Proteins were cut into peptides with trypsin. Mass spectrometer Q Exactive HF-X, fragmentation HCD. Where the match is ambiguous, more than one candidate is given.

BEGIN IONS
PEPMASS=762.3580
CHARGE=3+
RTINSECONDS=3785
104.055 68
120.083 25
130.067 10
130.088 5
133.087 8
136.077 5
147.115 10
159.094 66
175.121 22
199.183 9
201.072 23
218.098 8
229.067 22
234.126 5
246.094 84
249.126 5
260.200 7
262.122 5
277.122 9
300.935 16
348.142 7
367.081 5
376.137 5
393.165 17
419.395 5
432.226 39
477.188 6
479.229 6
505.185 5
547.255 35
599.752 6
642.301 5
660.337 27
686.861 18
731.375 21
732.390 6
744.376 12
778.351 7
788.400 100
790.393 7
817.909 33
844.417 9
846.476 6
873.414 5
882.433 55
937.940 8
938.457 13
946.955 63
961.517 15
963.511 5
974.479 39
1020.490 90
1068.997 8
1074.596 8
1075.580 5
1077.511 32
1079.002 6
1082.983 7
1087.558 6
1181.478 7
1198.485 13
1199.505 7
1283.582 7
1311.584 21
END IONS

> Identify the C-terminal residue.
R (arginine).

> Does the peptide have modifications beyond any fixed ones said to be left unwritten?
No, none.

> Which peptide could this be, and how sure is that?
  MNFEEFDRELWGAIDQER	0.99

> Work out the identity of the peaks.
  175.121 y1 +R
  432.226 y3 +QE
  547.255 y4 +D
  660.337 y5 +I
  731.375 y6 +A
  788.400 y7 +G
  974.479 y8 +W
  1087.558 y9 +L
  686.861 y11++ +RE
  744.376 y12++ +D
  817.909 y13++ +F
  882.433 y14++ +E
  946.955 y15++ +E
  1020.490 y16++ +F
  1077.511 y17++ +N
  246.094 b2 +MN
  393.165 b3 +F
  599.752 b9++
  1311.584 b10 +L
  479.229 y8-NH3++
  937.940 y15-H2O++
  1068.997 y17-NH3++
  229.067 b2-NH3
  376.137 b3-NH3
  505.185 b4-NH3
  1181.478 b9-NH3
  218.098 a2
  1283.582 a10
  234.126 NF-CO internal
  249.126 FE-CO internal
  262.122 NF internal
  277.122 FE internal
  104.055 imm. M
  120.083 imm. F
  159.094 imm. W

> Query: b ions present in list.
b2, b3, b9 and b10.

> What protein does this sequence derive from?
Serine hydroxymethyltransferase (glyA, A0AAW8R6U3, Carnobacterium divergens), residues 1 to 18.